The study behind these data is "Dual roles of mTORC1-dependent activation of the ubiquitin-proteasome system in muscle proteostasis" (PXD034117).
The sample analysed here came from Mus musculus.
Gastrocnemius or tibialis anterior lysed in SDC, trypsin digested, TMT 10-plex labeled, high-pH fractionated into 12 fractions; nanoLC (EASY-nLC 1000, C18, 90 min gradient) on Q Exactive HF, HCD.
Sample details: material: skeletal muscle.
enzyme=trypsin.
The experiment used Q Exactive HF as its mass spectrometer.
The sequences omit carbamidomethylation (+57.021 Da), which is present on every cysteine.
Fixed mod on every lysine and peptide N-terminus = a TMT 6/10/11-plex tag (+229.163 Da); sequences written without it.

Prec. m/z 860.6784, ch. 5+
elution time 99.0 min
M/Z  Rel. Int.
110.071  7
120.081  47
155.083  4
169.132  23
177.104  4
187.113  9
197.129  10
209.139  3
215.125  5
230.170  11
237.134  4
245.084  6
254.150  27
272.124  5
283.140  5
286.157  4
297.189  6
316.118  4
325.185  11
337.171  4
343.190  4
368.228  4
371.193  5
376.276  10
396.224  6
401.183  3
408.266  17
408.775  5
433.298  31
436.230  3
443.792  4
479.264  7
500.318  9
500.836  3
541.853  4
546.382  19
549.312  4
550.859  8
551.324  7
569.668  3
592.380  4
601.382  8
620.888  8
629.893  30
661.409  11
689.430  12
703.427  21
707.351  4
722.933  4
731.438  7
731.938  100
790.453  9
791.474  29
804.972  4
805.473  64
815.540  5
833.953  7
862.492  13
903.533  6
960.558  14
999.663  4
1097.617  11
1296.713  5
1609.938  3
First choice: KLDALTTGFGFPVGAATLADEVGVDVAQHVAEDLGK
Assignment confidence: 99%
Formula: C185[13C]12H315N44[15N]3O59; Calculated monoisotopic mass: 4298.3407 Da; Precursor error: +3.5 ppm; Matched intensity: 75%; Bonds covered: 19 of 35; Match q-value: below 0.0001; From protein: Trifunctional enzyme subunit alpha, mitochondrial (Hadha, Q8BMS1); Position in protein: 570-605; Taxon: Mus musculus; Residues the ladder does not order: K1-D3, P12-V13, G14-V22, G23-V26, A27-Q28, V30-A31
Interpreted peaks:
- imm(H), 110.071
- imm(F), 120.081
- PV-CO internal, 169.132
- PV internal, 197.129
- HV-CO internal, 209.139
- whole tag, 230.170
- HV internal, 237.134
- PVG internal, 254.150
- GVD internal, 272.124
- PVGA internal, 325.185
- VGVD internal, 371.193
- y1, 376.276
- PVGAA internal, 396.224
- y2, 433.298
- VAQH internal, 436.230
- b4^2+, 443.792
- b6-H2O^2+, 541.853
- y3, 546.382
- y8^2+, 549.312
- b6^2+, 550.859
- b7-H2O^2+, 592.380
- b7^2+, 601.382
- b8-H2O^2+, 620.888
- b8^2+, 629.893
- y4, 661.409
- b9^2+, 703.427
- b10-H2O^2+, 722.933
- b10^2+, 731.938
- y5, 790.453
- b11^2+, 805.473
- b3, 815.540
- y14^2+, 833.953
- b13^2+, 903.533
- y7, 960.558
- b5, 999.663
- y8, 1097.617
- y10, 1296.713
- b11, 1609.938